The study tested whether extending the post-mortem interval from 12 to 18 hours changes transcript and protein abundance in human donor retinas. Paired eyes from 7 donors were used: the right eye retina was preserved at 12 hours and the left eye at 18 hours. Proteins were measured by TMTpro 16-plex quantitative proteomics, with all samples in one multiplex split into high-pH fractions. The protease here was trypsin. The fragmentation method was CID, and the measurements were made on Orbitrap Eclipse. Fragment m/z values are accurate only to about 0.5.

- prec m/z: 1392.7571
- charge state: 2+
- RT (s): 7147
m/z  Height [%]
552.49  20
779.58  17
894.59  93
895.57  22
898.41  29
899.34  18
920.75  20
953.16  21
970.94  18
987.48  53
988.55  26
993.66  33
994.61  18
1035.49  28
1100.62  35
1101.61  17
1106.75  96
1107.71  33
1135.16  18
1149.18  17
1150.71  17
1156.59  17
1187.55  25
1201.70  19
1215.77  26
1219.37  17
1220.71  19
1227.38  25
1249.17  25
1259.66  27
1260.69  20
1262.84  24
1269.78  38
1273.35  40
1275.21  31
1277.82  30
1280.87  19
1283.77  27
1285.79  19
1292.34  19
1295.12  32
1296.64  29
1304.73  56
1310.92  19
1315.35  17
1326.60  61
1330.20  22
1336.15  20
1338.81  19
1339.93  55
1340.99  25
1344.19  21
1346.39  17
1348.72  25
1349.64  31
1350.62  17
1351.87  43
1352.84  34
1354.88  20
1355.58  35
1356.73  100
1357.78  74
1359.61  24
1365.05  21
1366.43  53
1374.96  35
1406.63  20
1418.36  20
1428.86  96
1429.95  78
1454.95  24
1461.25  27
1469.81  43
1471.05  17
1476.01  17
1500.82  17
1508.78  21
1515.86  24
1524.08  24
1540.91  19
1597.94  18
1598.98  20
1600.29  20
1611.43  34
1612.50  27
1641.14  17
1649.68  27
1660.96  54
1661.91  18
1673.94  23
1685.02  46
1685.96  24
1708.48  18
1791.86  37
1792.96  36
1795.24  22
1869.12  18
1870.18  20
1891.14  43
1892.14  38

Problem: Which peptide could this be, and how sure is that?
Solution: (+42.01)-MNLDSLSLALSQISYLVDNLTK(+304.21) (confidence 0.99)

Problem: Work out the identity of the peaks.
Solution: [(552.49, "y2"), (779.58, "y4"), (894.59, "y5"), (895.57, "y5 iso1"), (898.41, "b8-H2O"), (899.34, "b8-H2O iso1"), (987.48, "b9"), (988.55, "b9 iso1"), (993.66, "y6"), (994.61, "y6 iso1"), (1100.62, "b10"), (1101.61, "b10 iso1"), (1106.75, "y7"), (1107.71, "y7 iso1"), (1135.16, "y18²⁺"), (1187.55, "b11"), (1269.78, "y8"), (1338.81, "y9-H2O"), (1356.73, "y9"), (1357.78, "y9 iso1"), (1428.86, "b13"), (1429.95, "b13 iso1"), (1469.81, "y10"), (1515.86, "b14"), (1597.94, "y11"), (1598.98, "y11 iso1"), (1660.96, "b15-H2O"), (1661.91, "b15-H2O iso1"), (1685.02, "y12"), (1685.96, "y12 iso1"), (1791.86, "b16"), (1792.96, "b16 iso1"), (1869.12, "y14"), (1870.18, "y14 iso1"), (1891.14, "b17"), (1892.14, "b17 iso1")]

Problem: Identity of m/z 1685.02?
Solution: m/z 1685.02 is labelled y12, which refers to the last 12 residues (SQISYLVDNLTK), charge 1+.

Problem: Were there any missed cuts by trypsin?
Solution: None present.

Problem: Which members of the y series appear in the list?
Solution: y2, y4, y5, y6, y7, y8, y9, y10, y11, y12, y14 and y18.